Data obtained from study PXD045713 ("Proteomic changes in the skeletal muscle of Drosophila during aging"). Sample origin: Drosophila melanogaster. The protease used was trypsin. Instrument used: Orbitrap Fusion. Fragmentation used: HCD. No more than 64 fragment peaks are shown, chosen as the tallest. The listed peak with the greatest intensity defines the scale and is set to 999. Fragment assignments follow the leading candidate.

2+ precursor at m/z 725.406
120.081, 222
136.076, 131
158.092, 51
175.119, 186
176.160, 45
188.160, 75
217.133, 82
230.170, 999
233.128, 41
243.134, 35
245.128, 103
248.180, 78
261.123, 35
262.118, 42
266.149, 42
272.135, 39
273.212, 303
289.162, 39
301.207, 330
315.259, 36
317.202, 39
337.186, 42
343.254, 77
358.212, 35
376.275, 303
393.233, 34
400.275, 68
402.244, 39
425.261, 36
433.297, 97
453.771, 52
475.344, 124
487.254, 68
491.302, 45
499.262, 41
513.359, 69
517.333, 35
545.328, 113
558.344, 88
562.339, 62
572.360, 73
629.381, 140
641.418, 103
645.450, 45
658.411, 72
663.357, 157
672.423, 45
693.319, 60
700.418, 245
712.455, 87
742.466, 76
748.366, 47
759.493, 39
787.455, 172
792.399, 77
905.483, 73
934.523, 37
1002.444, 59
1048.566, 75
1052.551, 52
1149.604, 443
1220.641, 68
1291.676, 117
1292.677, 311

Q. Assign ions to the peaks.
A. [(175.119, "y1"), (289.162, "y3"), (402.244, "y4"), (663.357, "y6"), (792.399, "y7"), (905.483, "y8"), (1052.551, "y9"), (1149.604, "y10"), (301.207, "b1"), (545.328, "b3"), (658.411, "b4"), (787.455, "b5"), (934.523, "b6"), (1048.566, "b7"), (158.092, "y1-NH3"), (272.135, "y3-NH3"), (499.262, "y5-NH3"), (273.212, "a1"), (517.333, "a3"), (358.212, "internal PFI"), (487.254, "internal PFIE"), (748.366, "internal PFIEFN"), (120.081, "immonium F"), (230.170, "whole tag")]

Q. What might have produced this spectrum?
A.
1) (tmt)-APFIEFNIGGR, near certain, 99%